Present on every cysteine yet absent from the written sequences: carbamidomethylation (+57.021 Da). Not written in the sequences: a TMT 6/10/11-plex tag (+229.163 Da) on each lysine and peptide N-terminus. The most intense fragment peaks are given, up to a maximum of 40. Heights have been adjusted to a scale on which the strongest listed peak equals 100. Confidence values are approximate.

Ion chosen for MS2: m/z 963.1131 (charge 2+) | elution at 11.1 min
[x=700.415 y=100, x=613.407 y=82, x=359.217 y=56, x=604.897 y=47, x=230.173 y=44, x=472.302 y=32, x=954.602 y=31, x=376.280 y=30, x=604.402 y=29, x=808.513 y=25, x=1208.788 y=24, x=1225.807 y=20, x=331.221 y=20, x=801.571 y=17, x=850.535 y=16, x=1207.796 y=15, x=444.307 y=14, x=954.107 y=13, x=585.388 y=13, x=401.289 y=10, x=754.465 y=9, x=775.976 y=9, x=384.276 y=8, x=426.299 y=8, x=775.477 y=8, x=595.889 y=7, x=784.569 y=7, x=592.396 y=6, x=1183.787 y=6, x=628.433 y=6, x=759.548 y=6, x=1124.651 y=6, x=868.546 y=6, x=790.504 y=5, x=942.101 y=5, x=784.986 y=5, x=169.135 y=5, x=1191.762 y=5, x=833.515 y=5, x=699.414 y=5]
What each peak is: y1 (376.280); y4 (801.571); y8 (1225.807); y8++ (613.407); b1 (359.217); b2 (472.302); b3 (585.388); b4 (700.415); b8 (1124.651); b11++ (775.477); y8-H2O (1207.796); y8-NH3 (1208.788); y8-H2O++ (604.402); y8-NH3++ (604.897); a1 (331.221); a2 (444.307); prec-H2O++ (954.107); prec-NH3++ (954.602); int(RIR) (426.299); tag ion (230.173); b11++ iso1 (775.976)
Candidate sequences:
- EIIDPVLDRIRK, near certain
Mods: only the fixed ones
Chemical formula: C81[13C]8H155N21[15N]2O23
Bonds covered: 6 of 11
Neutral mass: 1924.212 Da
Order taken from the database: P5-D8, R9-R11

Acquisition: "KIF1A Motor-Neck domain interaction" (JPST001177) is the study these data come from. Sample species: Sus scrofa. The study examines the interaction between the motor domain and the neck domain of the kinesin KIF1A. Protein painting combined with TMT stable isotope labelling is used to quantify which regions are shielded from the paint at the domain interface. Digest: trypsin. Data were collected with HCD fragmentation on LTQ Orbitrap Velos.